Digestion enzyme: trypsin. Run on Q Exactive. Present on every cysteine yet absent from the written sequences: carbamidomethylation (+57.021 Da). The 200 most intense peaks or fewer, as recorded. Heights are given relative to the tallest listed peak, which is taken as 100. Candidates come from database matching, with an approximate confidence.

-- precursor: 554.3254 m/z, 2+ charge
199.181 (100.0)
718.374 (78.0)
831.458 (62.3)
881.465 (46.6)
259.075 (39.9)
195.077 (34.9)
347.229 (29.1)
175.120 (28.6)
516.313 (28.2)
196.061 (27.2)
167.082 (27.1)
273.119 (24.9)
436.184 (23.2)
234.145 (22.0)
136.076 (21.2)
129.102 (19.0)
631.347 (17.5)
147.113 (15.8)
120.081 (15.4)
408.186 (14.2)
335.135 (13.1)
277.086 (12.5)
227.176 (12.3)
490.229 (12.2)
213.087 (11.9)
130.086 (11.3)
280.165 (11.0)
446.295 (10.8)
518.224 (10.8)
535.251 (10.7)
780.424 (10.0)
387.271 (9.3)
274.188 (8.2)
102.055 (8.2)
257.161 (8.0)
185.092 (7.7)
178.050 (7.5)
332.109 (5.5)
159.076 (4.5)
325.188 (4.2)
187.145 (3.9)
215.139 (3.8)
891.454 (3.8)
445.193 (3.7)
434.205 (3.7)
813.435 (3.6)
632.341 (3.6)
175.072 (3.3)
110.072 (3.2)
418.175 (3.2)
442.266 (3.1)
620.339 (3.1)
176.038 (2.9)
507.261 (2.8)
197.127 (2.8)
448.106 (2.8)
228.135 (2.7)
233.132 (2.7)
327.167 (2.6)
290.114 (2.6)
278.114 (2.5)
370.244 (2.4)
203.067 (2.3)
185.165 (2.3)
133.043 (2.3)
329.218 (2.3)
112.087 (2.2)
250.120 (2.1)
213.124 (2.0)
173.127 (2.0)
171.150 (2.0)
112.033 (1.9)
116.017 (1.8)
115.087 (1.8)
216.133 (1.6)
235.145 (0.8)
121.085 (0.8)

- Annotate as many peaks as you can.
  129.102: y1-H2O
130.086: y1-NH3
136.076: immonium Y
147.113: y1
199.181: a2
216.133: y2-H2O
227.176: b2
234.145: y2
273.119: TGN internal
329.218: y3-H2O
335.135: GNY internal
347.229: y3
434.205: GNYV internal
436.184: TGNY internal
446.295: y4
780.424: y7
881.465: y8

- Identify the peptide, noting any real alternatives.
  IITGNYVLSK - firm
Probably co-isolated: EM(+15.99)ISDELVR, charge 2, m/z 554.27; its peaks: y1 175.120, y2 274.188, b2 277.086, y3 387.271, y4 516.313, y6 718.374, y7 831.458